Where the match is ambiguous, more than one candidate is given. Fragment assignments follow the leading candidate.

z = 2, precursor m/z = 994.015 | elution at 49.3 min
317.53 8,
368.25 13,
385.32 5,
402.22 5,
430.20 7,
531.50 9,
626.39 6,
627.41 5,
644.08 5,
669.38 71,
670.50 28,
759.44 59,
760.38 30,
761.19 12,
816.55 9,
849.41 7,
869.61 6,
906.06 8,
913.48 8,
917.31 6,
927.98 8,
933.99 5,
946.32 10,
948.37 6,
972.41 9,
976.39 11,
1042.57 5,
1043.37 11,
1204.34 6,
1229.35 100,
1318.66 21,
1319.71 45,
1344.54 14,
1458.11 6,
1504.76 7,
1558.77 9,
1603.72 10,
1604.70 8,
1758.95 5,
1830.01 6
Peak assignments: 385.32 [y3 +PLR] | 669.38 [y6 +GQV] | 913.48 [y8 +EN[Deamidated]] | 1042.57 [y9 +E] | 430.20 [b2 +[TMT6plex]-SL] | 531.50 [b3 +T] | 759.44 [b5 +LD] | 816.55 [b6 +G] | 1318.66 [b10] | 368.25 [y3-NH3] | 626.39 [b4-H2O] | 402.22 [a2] | 670.50 [y6 M+1] | 760.38 [b5 M+1]
Assignment: [TMT6plex]-SLTLDGEEEN[Deamidated]GQVPLR (98%)
Mods: a TMT 6/10/11-plex tag on the N-terminus and deamidation on N10
Formula: C81[13C]4H140N21[15N]O32
Calculated monoisotopic mass: 1986.0109 Da
Share of listed intensity explained: 45%
Backbone bonds with an ion: 8 of 15
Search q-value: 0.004
Protein's organism: Mus musculus
Residues the ladder does not order: S1-L2, L4-D5, E9-N10, G11-V13, P14-R16

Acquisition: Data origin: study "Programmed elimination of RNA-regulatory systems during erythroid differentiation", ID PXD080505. Organisms in this study: Homo sapiens and Mus musculus. Conditions of this sample: material: sorted blood reticulocytes; method: TMT multiplexed, SPS-MS3 with FAIMS; fraction: BPRP fraction 06. The protease used was trypsin. The spectra were recorded with CID fragmentation. MS2 resolution: low (0.5 m/z tolerance).